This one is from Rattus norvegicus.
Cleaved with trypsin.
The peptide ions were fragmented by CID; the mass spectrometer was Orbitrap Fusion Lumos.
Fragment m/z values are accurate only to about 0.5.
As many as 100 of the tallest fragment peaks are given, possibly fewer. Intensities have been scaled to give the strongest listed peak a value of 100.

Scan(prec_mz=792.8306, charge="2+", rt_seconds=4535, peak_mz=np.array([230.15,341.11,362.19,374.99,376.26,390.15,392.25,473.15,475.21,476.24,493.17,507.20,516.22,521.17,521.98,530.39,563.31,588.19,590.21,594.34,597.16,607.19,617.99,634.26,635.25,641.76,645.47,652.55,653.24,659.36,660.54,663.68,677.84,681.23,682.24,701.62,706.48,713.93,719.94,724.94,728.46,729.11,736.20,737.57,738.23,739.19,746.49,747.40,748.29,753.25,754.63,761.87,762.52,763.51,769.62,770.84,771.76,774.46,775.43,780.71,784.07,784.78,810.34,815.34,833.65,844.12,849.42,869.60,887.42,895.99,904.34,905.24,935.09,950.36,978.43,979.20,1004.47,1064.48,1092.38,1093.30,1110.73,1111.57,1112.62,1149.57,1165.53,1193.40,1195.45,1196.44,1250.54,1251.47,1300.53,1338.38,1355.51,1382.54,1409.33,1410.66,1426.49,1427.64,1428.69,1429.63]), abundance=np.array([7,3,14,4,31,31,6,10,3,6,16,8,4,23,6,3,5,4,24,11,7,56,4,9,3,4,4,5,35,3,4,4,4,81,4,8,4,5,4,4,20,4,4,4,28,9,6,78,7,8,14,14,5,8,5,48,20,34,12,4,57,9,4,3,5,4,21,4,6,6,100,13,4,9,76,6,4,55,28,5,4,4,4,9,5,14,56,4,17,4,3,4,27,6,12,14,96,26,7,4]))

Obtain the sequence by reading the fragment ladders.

Since the precursor at m/z 792.8306 has charge 2+, its neutral mass is 1583.647 Da.

The y ions, taken from the C-terminus, build up from water plus a proton (19.018):
y 392.25: +373.23 = a stretch of undetermined residues
y 607.19: +214.94 = perhaps N + T, or Q + S (order unknown)
y 736.20: +129.01 = E
y 904.34: +168.14 = perhaps A + P (order unknown)
y 1064.48: +160.14 = C(+57.02)
y 1195.45: +130.97 = M
The last y ion falls 389.20 short of MH+, which corresponds to C(+57.02) with the terminal +229.16

b series, N-terminal residue first, counted from a proton (1.007):
b1 390.15: +389.14 = C(+57.02) with the terminal +229.16
b2 521.17: +131.02 = M
b3 681.23: +160.06 = C(+57.02)
b5 849.42: +168.19 = perhaps A + P (order unknown)
b6 978.43: +129.01 = E
b7 1092.38: +113.95 = N
b8 1193.40: +101.02 = T
b9 1250.54: +57.14 = G
Mass difference, last b ion to MH+ minus H2O: 316.10 = perhaps C(+57.02) + R (order unknown)

These steps get as far as [TMT6plex]-C[Carbamidomethyl]MC[Carbamidomethyl]{168.19}ENTG{316.10}, leaving the gaps open.

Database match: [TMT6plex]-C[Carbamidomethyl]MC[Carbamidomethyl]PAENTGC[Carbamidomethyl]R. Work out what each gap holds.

- PA: calculated 168.090, observed 168.19
- C[Carbamidomethyl]R: calculated 316.132, observed 316.10
Total: 1583.652 Da calculated, 1583.647 Da from the precursor.

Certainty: 99%
Peak annotations: 362.19 a1 | 390.15 b1 | 392.25 y3 | 475.21 y4-H2O | 476.24 y4-NH3 | 493.17 y4 or a2 | 521.17 b2 | 521.98 b2 iso1 | 590.21 y5-NH3 | 607.19 y5 | 653.24 a3 | 681.23 b3 | 682.24 b3 iso1 | 736.20 y6 | 784.07 p-H2O++ | 784.78 p-NH3++ | 849.42 b5 | 887.42 y8-NH3 | 904.34 y8 | 905.24 y8 iso1 | 950.36 a6 | 978.43 b6 | 1064.48 y9 | 1092.38 b7 | 1093.30 b7 iso1 | 1193.40 b8 | 1195.45 y10 | 1196.44 y10 iso1 | 1250.54 b9 | 1251.47 b9 iso1 | 1382.54 a10